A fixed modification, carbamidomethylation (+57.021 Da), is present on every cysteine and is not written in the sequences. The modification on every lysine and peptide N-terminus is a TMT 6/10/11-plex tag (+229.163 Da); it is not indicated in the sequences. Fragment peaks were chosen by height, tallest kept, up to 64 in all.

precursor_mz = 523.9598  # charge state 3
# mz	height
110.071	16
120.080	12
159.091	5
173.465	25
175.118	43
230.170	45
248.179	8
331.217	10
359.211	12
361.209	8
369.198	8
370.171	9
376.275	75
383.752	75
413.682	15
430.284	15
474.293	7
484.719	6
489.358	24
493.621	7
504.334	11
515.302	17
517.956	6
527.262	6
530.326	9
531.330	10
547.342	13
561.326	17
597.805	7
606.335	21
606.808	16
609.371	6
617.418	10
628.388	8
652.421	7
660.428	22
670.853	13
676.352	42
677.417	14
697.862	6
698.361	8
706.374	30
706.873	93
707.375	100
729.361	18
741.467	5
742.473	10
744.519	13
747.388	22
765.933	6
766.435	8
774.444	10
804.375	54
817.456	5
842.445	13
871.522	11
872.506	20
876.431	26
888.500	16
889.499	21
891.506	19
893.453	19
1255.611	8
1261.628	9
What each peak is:
376.275	y1
489.358	y2
744.519	y5
606.335	y9++
359.211	b1
331.217	a1
517.956	precursor-H2O+++
230.170	cleaved tag
Possible sequences: {"ELGCDAALLK with a sodium ion in place of a proton (+21.982 Da); the site is not settled": "possible"}
Measured neutral mass: 1568.858 Da

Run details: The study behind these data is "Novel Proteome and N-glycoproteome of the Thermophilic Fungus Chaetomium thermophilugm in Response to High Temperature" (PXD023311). The biological material was derived from Thermochaetoides thermophila. Recorded for this sample: strain: CGMCC 3.17990; material: mycelium; medium: CCM medium; time: 3 days growth; temperature: 30, 50 and 55 °C mixed in one TMT set; fraction: 16. Protein cleavage by trypsin. The peptide ions were fragmented by HCD; the mass spectrometer was Q Exactive Plus.